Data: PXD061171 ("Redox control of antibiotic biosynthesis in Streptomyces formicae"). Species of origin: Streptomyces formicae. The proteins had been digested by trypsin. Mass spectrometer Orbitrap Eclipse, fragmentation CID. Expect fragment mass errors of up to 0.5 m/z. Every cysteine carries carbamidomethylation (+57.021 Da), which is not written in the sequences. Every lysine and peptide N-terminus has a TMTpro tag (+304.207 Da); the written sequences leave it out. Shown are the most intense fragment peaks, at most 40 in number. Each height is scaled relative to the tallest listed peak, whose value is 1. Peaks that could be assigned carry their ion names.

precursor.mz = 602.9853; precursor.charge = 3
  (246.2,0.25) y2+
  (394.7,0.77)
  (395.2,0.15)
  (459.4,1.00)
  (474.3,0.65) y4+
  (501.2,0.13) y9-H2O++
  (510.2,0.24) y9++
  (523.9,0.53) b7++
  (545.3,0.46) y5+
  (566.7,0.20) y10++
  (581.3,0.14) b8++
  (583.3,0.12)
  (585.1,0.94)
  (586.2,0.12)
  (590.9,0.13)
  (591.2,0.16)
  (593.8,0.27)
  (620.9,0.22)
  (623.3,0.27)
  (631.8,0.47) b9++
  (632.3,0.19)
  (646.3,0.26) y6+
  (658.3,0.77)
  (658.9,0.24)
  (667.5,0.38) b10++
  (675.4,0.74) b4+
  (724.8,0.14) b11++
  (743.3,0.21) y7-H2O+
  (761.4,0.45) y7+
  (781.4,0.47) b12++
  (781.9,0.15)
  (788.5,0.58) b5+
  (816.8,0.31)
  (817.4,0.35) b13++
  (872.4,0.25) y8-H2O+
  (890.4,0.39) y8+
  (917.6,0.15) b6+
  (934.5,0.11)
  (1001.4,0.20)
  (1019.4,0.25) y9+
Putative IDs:
#1 AADLLEEDTADIAR	99%
Mods: only the fixed ones
Intensity explained: 56%
Cleavages seen: 10 of 13
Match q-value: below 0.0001
Measured neutral mass: 1805.934 Da